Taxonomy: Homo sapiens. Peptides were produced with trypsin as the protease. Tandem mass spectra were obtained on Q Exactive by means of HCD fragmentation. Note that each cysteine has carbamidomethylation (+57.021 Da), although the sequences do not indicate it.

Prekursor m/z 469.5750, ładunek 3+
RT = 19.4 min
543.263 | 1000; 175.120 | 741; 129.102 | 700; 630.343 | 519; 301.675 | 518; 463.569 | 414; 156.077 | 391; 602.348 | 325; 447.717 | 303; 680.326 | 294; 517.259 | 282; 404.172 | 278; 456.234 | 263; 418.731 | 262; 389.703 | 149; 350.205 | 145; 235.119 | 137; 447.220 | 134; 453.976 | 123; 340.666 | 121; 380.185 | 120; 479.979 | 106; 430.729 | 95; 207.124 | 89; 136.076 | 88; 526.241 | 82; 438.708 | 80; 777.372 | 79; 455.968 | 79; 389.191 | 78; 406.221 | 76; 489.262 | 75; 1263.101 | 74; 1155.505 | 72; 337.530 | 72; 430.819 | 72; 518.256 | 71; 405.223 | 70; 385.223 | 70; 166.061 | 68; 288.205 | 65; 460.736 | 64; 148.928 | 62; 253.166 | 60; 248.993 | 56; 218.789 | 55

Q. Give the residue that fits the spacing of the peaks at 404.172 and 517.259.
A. Between the peaks lies a gap of 113.087, matching leucine or isoleucine (L/I), for which the residue mass is 113.084.

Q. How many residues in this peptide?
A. 12 residues long.

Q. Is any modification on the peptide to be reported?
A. No, none to report.

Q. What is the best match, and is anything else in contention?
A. SCRLIPHSGSHR - 99%

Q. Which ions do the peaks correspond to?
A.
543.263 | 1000 [y5]; 175.120 | 741 [y1]; 129.102 | 700 [none]; 630.343 | 519 [b5]; 301.675 | 518 [none]; 463.569 | 414 [p-H2O 3+]; 156.077 | 391 [none]; 602.348 | 325 [a5]; 447.717 | 303 [none]; 680.326 | 294 [y6]; 517.259 | 282 [b4]; 404.172 | 278 [b3]; 456.234 | 263 [y4]; 418.731 | 262 [none]; 389.703 | 149 [none]; 350.205 | 145 [none]; 235.119 | 137 [internal-PH]; 447.220 | 134 [none]; 453.976 | 123 [none]; 340.666 | 121 [y6 2+]; 380.185 | 120 [y7-H2O 2+]; 479.979 | 106 [none]; 430.729 | 95 [none]; 207.124 | 89 [internal-PH-CO]; 136.076 | 88 [none]; 526.241 | 82 [y5-NH3]; 438.708 | 80 [none]; 777.372 | 79 [y7]; 455.968 | 79 [none]; 389.191 | 78 [y7 2+]; 406.221 | 76 [none]; 489.262 | 75 [a4]; 1263.101 | 74 [none]; 1155.505 | 72 [none]; 337.530 | 72 [none]; 430.819 | 72 [none]; 518.256 | 71 [none]; 405.223 | 70 [none]; 385.223 | 70 [none]; 166.061 | 68 [none]; 288.205 | 65 [none]; 460.736 | 64 [none]; 148.928 | 62 [none]; 253.166 | 60 [none]; 248.993 | 56 [none]; 218.789 | 55 [none]

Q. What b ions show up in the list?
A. b3, b4 and b5.